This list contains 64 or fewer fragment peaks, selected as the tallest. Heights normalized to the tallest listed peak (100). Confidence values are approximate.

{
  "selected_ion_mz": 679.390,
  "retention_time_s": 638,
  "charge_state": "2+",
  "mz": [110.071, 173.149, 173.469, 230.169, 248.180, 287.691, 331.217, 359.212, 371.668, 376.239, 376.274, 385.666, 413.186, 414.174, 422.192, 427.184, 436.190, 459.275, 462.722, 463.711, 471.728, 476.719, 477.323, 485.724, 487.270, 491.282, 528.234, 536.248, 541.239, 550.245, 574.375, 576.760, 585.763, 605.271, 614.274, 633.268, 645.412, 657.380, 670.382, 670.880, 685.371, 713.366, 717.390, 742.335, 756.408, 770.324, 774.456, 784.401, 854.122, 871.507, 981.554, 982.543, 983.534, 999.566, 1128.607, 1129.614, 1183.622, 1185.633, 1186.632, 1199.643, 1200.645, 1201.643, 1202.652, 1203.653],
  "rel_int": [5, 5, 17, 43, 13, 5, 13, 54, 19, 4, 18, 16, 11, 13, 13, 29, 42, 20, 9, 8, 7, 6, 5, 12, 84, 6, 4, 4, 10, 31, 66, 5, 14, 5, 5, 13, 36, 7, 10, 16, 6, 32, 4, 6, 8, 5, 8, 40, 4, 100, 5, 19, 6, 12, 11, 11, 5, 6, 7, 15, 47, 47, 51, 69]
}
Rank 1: (tmt)-EQPEAPTK(tmt)
Chance of being right: 0.99
Not ruled out: none found
Mods: a TMT 6/10/11-plex tag on the N-terminus and a TMT 6/10/11-plex tag on K8
Molecular formula: C54[13C]8H102N12[15N]2O19
Calculated mass: 1356.7655 Da
Matched intensity: 49%
Bond coverage: 7 of 7
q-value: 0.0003
Protein's organism: Chaetomium thermophilum
Observed mass: 1356.765 Da
Order not shown by the fragments: none
Assignments: 871.507 y6, 487.270 b2, 574.375 y3, 359.212 b1, 230.169 intact tag, 784.401 b5, 645.412 y4, 713.366 b4, 459.275 a2, 982.543 y7-NH3, 376.274 y1, 670.880 p-NH3++, 331.217 a1, 999.566 y7, 670.382 p-H2O++, 774.456 y5, 756.408 a5, 491.282 y7-H2O++, 685.371 a4, 981.554 y7-H2O, 477.323 y2

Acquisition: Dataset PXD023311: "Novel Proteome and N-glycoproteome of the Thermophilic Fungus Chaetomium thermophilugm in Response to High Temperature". The origin of the sample is Thermochaetoides thermophila. Recorded for this sample: strain: CGMCC 3.17990; material: mycelium; medium: CCM medium; time: 3 days growth; temperature: 30, 50 and 55 °C mixed in one TMT set; fraction: 6. Cleavage enzyme: trypsin. Instrument: Q Exactive Plus (fragmentation by HCD).